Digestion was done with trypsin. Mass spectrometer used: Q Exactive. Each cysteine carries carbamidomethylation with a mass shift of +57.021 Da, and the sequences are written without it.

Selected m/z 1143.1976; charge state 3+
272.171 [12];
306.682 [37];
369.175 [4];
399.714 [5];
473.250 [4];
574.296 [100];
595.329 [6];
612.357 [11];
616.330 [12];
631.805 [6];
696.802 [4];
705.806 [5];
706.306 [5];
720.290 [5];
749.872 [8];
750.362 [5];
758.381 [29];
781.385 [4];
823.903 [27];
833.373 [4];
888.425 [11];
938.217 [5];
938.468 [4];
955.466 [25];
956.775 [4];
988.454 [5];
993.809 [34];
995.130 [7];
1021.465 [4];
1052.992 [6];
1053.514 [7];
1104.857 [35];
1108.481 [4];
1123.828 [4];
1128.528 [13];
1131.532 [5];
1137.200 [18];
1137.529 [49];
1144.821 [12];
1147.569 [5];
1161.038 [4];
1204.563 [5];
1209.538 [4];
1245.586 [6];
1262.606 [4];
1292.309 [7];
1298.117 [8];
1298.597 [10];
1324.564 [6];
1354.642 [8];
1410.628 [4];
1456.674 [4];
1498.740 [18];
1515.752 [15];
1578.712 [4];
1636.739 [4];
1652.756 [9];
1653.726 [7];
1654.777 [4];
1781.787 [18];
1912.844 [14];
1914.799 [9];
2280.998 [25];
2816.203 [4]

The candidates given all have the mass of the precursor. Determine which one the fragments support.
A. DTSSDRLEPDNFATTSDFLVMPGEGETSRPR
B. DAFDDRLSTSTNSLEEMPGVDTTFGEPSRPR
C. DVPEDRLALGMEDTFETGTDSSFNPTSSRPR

Choose B, DAFDDRLSTSTNSLEEMPGVDTTFGEPSRPR. Ion types: b and y; matched: 3 for A, 29 for B and 2 for C.

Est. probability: 99%
Peak labels: 574.296 (y10²⁺) | 1137.529 (precursor-NH3³⁺) | 306.682 (y5²⁺) | 1104.857 (y30³⁺) | 758.381 (y14²⁺) | 823.903 (y15²⁺) | 2280.998 (b21) | 1781.787 (b16) | 1137.200 (precursor-H2O³⁺) | 1498.740 (y14-NH3) | 1515.752 (y14) | 1912.844 (b17) | 272.171 (y2) | 612.357 (y5) | 888.425 (y16²⁺) | 1652.756 (b15) | 749.872 (y14-NH3²⁺) | 1354.642 (y25²⁺) | 1298.117 (y24²⁺) | 1052.992 (y19²⁺) | 1245.586 (y11-NH3) | 631.805 (y11²⁺) | 595.329 (y5-NH3) | 706.306 (b13²⁺ 13C) | 1147.569 (y10) | 399.714 (y7²⁺) | 720.290 (b6) | 705.806 (b13²⁺) | 473.250 (y8²⁺) | 1262.606 (y11) | 696.802 (b13-H2O²⁺) | 369.175 (internal PGVD) | 1410.628 (b13) | 1578.712 (b29²⁺) | 1209.538 (b11) | 1021.465 (b9) | 1108.481 (b10) | 781.385 (y7-NH3) | 2816.203 (b26) | 833.373 (b7)